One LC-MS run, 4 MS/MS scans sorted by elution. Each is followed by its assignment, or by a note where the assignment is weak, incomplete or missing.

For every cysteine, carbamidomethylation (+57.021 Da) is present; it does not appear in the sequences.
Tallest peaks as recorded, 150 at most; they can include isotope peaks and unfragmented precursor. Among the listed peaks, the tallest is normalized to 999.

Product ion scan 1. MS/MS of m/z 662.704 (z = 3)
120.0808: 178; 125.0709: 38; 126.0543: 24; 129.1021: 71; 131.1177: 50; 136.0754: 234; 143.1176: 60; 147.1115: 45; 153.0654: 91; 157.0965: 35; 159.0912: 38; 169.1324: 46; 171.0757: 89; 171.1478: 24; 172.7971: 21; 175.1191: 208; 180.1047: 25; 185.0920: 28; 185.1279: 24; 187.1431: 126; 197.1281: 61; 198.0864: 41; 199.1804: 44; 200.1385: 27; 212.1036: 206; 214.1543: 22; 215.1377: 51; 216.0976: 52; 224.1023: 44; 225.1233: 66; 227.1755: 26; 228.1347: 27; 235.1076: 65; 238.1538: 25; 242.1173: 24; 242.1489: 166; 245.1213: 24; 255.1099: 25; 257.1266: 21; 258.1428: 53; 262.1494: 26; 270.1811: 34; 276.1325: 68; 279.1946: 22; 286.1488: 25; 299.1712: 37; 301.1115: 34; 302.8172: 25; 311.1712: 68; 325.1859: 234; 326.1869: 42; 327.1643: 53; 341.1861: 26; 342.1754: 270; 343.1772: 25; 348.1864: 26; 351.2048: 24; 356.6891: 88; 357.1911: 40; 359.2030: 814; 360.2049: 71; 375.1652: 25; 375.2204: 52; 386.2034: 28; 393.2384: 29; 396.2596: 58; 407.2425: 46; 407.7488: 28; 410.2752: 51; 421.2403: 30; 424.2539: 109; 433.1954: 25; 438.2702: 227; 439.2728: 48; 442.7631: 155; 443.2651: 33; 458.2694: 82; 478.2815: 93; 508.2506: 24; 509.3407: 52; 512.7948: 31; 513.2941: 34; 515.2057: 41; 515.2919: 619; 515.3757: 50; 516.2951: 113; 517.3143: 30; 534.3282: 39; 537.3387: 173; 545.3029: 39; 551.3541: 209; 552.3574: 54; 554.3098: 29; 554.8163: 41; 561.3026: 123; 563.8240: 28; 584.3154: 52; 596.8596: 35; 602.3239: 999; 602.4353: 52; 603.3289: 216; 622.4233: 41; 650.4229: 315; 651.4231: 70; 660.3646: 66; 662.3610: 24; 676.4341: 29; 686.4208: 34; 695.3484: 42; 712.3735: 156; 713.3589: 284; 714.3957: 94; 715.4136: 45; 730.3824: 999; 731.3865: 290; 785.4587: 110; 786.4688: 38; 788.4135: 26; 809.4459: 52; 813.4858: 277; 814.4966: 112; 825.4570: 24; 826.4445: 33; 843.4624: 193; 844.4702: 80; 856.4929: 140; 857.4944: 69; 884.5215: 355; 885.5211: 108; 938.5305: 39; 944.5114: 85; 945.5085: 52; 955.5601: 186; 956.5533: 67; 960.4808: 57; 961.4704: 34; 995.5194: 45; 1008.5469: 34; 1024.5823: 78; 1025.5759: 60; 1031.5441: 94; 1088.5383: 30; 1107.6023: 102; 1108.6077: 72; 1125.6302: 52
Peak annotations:
175.1191	y_1
262.1494	y_2
359.2030	y_3
180.1047	y_3++
458.2694	y_4
515.2919	y_5
602.3239	y_6
730.3824	y_7
843.4624	y_8
325.1859	b_3
438.2702	b_4
551.3541	b_5
245.1213	y_2-NH3
342.1754	y_3-NH3
584.3154	y_6-H2O
712.3735	y_7-H2O
713.3589	y_7-NH3
356.6891	y_7-H2O++
825.4570	y_8-H2O
826.4445	y_8-NH3
421.2403	b_4-NH3
534.3282	b_5-NH3
1125.6302	b_11-H2O
410.2752	a_4
129.1021	internal GV-CO
157.0965	internal GV
169.1324	internal VP-CO
185.0920	internal PS
197.1281	internal VP
198.0864	internal QS-H2O
199.1804	internal LL-CO
214.1543	internal LQ-CO
216.0976	internal QS
227.1755	internal LL
235.1076	internal YA
242.1489	internal LQ
386.2034	internal LQSG
136.0754	imm Y
326.1869	b_3 isotope
343.1772	y_3-NH3 isotope
357.1911	y_7-H2O++ isotope
360.2049	y_3 isotope
439.2728	b_4 isotope
516.2951	y_5 isotope
552.3574	b_5 isotope
603.3289	y_6 isotope
731.3865	y_7 isotope
844.4702	y_8 isotope
Likeliest peptide: (fo)-APKLLIYAASSLQSGVPSR - low, 50%; else APK(fo)LLIYAASSLQSGVPSR - low, 40%
The fragments leave the site open.

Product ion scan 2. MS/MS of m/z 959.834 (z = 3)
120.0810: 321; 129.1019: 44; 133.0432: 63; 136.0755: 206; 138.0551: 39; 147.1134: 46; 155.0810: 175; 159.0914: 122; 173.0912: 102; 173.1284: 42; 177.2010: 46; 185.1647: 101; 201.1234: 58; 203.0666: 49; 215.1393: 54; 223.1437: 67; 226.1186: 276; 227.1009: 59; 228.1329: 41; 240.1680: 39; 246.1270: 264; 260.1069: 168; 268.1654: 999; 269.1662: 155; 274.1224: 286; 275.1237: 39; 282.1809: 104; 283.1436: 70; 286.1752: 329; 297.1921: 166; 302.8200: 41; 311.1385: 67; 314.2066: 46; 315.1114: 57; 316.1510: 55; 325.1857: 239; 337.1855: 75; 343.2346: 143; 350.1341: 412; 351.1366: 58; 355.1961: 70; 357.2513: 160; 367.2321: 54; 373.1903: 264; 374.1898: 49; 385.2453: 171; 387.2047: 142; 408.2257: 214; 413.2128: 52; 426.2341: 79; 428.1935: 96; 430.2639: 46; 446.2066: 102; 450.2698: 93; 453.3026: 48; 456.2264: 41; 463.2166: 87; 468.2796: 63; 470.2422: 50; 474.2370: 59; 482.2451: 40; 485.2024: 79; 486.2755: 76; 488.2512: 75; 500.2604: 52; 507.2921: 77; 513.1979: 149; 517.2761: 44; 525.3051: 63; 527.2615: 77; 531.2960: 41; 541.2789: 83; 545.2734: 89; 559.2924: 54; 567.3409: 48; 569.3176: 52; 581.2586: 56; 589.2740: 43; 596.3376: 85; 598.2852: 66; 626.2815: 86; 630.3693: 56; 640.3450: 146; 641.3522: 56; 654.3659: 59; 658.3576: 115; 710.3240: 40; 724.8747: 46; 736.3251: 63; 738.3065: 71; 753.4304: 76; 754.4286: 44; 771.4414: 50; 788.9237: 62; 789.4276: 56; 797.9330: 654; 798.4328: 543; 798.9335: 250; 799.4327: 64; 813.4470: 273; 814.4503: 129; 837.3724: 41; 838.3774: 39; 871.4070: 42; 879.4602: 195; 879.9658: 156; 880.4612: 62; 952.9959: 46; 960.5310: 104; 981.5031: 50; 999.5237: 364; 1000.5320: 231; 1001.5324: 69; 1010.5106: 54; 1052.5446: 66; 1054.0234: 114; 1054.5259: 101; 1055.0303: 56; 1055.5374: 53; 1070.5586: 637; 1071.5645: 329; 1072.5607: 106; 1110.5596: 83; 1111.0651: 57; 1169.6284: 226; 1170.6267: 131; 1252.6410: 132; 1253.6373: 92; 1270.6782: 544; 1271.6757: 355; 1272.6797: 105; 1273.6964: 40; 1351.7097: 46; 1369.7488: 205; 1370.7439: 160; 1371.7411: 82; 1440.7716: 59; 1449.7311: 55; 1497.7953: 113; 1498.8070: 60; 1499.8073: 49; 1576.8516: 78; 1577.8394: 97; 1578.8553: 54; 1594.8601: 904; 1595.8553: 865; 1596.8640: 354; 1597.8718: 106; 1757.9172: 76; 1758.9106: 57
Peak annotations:
147.1134	y_1
343.2346	y_3
430.2639	y_4
813.4470	y_8
999.5237	y_9
500.2604	y_9++
1070.5586	y_10
1169.6284	y_11
1270.6782	y_12
1369.7488	y_13
1440.7716	y_14
1497.7953	y_15
1594.8601	y_16
797.9330	y_16++
1757.9172	y_17
879.4602	y_17++
952.9959	y_18++
1010.5106	y_19++
1054.0234	y_20++
1110.5596	y_21++
173.0912	b_2
286.1752	b_3
385.2453	b_4
545.2734	b_5
658.3576	b_6
771.4414	b_7
129.1019	y_1-H2O
981.5031	y_9-H2O
1052.5446	y_10-H2O
1576.8516	y_16-H2O
1577.8394	y_16-NH3
788.9237	y_16-H2O++
155.0810	b_2-H2O
268.1654	b_3-H2O
367.2321	b_4-H2O
527.2615	b_5-H2O
640.3450	b_6-H2O
753.4304	b_7-H2O
357.2513	a_4
517.2761	a_5
173.1284	internal IS-CO
201.1234	internal IS
203.0666	internal SD
215.1393	internal TL
226.1186	internal PGA
228.1329	internal GAV
246.1270	internal CL-CO
260.1069	internal VC
274.1224	internal CL
283.1436	internal FY-CO
311.1385	internal FY
314.2066	internal TLV
316.1510	internal ISD
325.1857	internal PGAV
350.1341	internal SDF
373.1903	internal LVC
387.2047	internal CLI
426.2341	internal PGAVT
463.2166	internal ISDF
474.2370	internal TLVC
486.2755	internal LVCL
513.1979	internal SDFY
525.3051	internal PGAVTV
120.0810	imm F
133.0432	imm C(cam)
136.0755	imm Y
159.0914	imm W
269.1662	b_3-H2O isotope
275.1237	internal CL isotope
351.1366	internal SDF isotope
374.1898	internal LVC isotope
641.3522	b_6-H2O isotope
754.4286	b_7-H2O isotope
789.4276	y_16-H2O++ isotope
798.4328	y_16++ isotope
798.9335	y_16++ 2nd isotope
799.4327	y_16++ 3rd isotope
814.4503	y_8 isotope
879.9658	y_17++ isotope
880.4612	y_17++ 2nd isotope
1000.5320	y_9 isotope
1001.5324	y_9 2nd isotope
1054.5259	y_20++ isotope
1055.0303	y_20++ 2nd isotope
1055.5374	y_20++ 3rd isotope
1071.5645	y_10 isotope
1072.5607	y_10 2nd isotope
1111.0651	y_21++ isotope
1170.6267	y_11 isotope
1271.6757	y_12 isotope
1272.6797	y_12 2nd isotope
1370.7439	y_13 isotope
1371.7411	y_13 2nd isotope
1498.8070	y_15 isotope
1499.8073	y_15 2nd isotope
1578.8553	y_16-NH3 isotope
1595.8553	y_16 isotope
1596.8640	y_16 2nd isotope
1597.8718	y_16 3rd isotope
1758.9106	y_17 isotope
Likeliest peptide: ATLVCLISDFYPGAVTVAWKAD(-h2o)SSPVK - low, 60%; else ATLVCLISDFYPGAVTVAWKADS(-h2o)SPVK - very low, 25%; else something unlisted - very low, 15%
The fragments leave the site open.

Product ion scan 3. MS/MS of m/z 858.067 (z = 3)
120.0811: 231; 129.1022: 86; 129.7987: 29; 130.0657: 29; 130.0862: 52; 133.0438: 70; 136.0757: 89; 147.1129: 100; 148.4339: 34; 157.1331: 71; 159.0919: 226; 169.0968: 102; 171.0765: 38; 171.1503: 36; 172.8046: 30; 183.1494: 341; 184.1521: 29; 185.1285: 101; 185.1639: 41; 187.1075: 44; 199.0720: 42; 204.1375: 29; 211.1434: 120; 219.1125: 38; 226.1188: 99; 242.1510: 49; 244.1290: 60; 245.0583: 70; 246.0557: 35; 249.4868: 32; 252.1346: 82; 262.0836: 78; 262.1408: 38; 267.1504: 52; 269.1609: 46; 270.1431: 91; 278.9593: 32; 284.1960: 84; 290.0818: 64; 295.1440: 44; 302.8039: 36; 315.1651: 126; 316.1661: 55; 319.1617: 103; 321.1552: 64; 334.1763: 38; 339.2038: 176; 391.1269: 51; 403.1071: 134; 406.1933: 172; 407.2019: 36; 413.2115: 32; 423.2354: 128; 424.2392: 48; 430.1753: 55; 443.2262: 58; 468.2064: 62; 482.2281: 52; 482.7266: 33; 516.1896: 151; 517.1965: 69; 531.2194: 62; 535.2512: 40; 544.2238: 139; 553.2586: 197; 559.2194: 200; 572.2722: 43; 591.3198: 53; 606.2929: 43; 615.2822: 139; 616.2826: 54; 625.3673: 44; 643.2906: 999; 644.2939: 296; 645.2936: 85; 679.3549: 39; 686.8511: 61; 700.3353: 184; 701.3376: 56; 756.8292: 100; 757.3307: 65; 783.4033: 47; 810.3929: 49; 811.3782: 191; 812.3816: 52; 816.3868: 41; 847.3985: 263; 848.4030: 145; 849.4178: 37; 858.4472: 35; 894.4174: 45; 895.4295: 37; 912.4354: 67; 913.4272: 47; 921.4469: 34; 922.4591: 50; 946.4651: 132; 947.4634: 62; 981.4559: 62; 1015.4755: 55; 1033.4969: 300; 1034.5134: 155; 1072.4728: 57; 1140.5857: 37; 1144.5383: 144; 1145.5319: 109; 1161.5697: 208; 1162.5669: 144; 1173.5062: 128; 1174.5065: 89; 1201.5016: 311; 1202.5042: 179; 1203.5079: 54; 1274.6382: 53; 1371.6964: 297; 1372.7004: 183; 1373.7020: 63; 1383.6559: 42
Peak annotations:
147.1129	y_1
262.1408	y_2
319.1617	y_3
406.1933	y_4
553.2586	y_5
700.3353	y_6
847.3985	y_7
946.4651	y_8
1033.4969	y_9
1161.5697	y_10
1274.6382	y_11
1371.6964	y_12
245.0583	b_2
544.2238	b_4
643.2906	b_5
811.3782	b_7
912.4354	b_8
1072.4728	b_9
1201.5016	b_10
129.1022	y_1-H2O
130.0862	y_1-NH3
244.1290	y_2-H2O
535.2512	y_5-H2O
1015.4755	y_9-H2O
1144.5383	y_10-NH3
572.2722	y_10-H2O++
894.4174	b_8-H2O
1173.5062	a_10
169.0968	internal PA
183.1494	internal PI-CO
187.1075	internal SV
211.1434	internal PI
242.1510	internal IQ
252.1346	internal PAT-H2O
262.0836	internal TC
267.1504	internal FF-CO
270.1431	internal PAT
290.0818	internal CE
295.1440	internal FF
315.1651	internal QSV
316.1661	internal SVF-H2O
334.1763	internal SVF
339.2038	internal PIQ
391.1269	internal TCE
430.1753	internal PATC
559.2194	internal PATCE
120.0811	imm F
133.0438	imm C(cam)
159.0919	imm W
184.1521	internal PI-CO isotope
644.2939	b_5 isotope
645.2936	b_5 2nd isotope
701.3376	y_6 isotope
812.3816	b_7 isotope
848.4030	y_7 isotope
947.4634	y_8 isotope
1145.5319	y_10-NH3 isotope
1162.5669	y_10 isotope
1174.5065	a_10 isotope
1202.5042	b_10 isotope
1203.5079	b_10 2nd isotope
1372.7004	y_12 isotope
1373.7020	y_12 2nd isotope
Likeliest peptide: M(ox)D(-h2o)WLVPATCEPIQSVFFFSGDK - high, 85%; else something unlisted - very low, 15%

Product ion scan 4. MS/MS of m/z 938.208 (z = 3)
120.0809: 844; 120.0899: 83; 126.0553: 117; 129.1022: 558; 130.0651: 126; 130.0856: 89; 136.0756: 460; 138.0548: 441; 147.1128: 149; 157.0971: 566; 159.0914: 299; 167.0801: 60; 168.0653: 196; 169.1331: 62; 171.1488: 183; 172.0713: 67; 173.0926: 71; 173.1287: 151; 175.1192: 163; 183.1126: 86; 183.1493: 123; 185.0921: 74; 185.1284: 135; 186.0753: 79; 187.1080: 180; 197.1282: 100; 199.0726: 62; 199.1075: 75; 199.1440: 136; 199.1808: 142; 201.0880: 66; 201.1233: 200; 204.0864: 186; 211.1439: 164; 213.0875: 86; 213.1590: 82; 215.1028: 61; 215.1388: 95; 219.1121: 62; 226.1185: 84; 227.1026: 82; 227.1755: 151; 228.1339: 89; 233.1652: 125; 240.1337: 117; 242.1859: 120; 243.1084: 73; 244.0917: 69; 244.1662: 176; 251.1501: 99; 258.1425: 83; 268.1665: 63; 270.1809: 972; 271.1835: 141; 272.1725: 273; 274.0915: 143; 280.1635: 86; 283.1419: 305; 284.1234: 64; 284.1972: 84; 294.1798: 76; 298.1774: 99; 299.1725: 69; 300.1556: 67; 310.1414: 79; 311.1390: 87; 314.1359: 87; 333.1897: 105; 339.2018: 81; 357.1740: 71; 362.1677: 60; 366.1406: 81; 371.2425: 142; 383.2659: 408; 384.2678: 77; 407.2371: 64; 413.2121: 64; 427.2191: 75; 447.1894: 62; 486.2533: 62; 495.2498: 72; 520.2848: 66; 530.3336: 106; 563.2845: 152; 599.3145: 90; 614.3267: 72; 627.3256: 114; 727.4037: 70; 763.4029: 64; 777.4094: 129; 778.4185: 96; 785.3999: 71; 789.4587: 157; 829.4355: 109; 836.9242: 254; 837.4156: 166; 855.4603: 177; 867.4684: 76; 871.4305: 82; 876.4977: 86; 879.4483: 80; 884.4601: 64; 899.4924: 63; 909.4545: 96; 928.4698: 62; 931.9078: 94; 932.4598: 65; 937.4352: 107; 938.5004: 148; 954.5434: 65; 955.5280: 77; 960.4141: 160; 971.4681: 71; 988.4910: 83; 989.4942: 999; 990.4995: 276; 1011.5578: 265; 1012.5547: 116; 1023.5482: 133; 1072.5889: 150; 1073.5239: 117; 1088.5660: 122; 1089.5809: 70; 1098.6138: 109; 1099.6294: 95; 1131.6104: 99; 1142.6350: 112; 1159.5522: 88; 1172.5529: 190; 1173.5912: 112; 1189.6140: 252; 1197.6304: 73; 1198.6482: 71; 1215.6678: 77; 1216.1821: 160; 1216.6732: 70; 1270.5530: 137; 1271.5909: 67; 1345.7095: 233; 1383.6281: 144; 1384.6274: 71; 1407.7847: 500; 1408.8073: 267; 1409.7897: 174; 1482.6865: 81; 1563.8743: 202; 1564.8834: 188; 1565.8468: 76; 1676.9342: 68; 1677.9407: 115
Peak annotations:
175.1192	y_1
272.1725	y_2
371.2425	y_3
614.3267	y_5
727.4037	y_6
855.4603	y_7
954.5434	y_8
1011.5578	y_9
1407.7847	y_13
1563.8743	y_15
1098.6138	y_21++
1215.6678	y_23++
157.0971	b_1
270.1809	b_2
383.2659	b_3
530.3336	b_4
129.1022	a_1
242.1859	a_2
280.1635	internal PLS-H2O
298.1774	internal PLS
357.1740	internal LQD
407.2371	internal VHLG
520.2848	internal PSVVH
120.0809	imm F
271.1835	b_2 isotope
384.2678	b_3 isotope
1012.5547	y_9 isotope
1564.8834	y_15 isotope
Likeliest peptide: (carb)-LLLFSPSVVHLGVPLSVGVQLQDVPR - low, 40%; else something unlisted - low, 60%

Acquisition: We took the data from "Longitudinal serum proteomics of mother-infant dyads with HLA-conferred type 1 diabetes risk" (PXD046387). Taxonomy: Homo sapiens. Recorded for this sample: material: cord blood serum; clinical group: HLA-conferred type 1 diabetes risk; time: birth. For digestion, trypsin was used. How were the spectra acquired? On Q Exactive HF, using HCD.